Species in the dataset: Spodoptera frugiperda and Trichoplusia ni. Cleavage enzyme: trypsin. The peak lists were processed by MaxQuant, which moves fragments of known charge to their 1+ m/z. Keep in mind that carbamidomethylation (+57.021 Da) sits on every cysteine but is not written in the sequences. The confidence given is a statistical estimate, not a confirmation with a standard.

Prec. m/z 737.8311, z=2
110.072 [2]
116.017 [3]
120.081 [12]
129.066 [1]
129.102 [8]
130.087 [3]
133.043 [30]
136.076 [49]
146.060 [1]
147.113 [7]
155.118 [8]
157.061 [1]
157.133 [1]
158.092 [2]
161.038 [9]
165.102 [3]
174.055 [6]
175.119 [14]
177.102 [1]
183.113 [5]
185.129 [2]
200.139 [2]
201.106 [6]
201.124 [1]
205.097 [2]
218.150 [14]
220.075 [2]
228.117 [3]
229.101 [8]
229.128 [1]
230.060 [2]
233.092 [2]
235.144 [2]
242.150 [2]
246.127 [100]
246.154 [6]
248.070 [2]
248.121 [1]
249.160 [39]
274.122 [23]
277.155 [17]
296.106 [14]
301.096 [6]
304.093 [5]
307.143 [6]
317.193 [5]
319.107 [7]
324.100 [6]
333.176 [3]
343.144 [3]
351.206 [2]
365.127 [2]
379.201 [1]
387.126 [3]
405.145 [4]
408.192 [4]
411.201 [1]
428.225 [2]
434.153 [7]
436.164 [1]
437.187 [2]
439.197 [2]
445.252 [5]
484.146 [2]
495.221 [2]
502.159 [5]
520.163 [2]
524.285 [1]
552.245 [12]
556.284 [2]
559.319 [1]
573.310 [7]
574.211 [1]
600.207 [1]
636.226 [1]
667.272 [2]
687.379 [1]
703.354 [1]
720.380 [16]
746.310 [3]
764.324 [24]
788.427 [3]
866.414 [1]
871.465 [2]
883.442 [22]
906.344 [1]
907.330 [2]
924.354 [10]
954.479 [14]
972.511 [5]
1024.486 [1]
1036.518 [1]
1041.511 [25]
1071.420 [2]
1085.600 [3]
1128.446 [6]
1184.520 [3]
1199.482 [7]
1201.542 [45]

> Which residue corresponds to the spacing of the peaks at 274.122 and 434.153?
The spacing of 160.031 matches cysteine (C) with carbamidomethylation, whose residue mass is 160.031.

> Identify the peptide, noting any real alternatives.
CICSAYFQQAAR
P(correct): 99%

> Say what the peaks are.
120.081 immonium F | 133.043 a1+ | 136.076 immonium Y | 158.092 y1-NH3+ | 175.119 y1+ | 220.075 int CS-CO | 229.128 y2-NH3+ | 230.060 int CS-H2O | 246.127 a2+ | 246.154 y2+ | 248.070 int CS | 274.122 b2+ | 301.096 int CSA-H2O | 317.193 y3+ | 319.107 int CSA | 428.225 y4-NH3+ | 434.153 b3+ | 439.197 int YFQ | 445.252 y4+ | 556.284 y5-NH3+ | 573.310 y5+ | 574.211 b5-H2O+ | 703.354 y6-NH3+ | 720.380 y6+ | 866.414 y7-NH3+ | 883.442 y7+ | 954.479 y8+ | 1024.486 y9-NH3+ | 1041.511 y9+ | 1184.520 y10-NH3+ | 1201.542 y10+

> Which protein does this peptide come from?
RNA helicase (LOC118272343, A0A9R0ESU6, Spodoptera frugiperda), residues 1050 to 1061; the same sequence is also encoded elsewhere (other genes: 2).

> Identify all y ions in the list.
y1, y2, y3, y4, y5, y6, y7, y8, y9 and y10.

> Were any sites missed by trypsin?
No site was missed.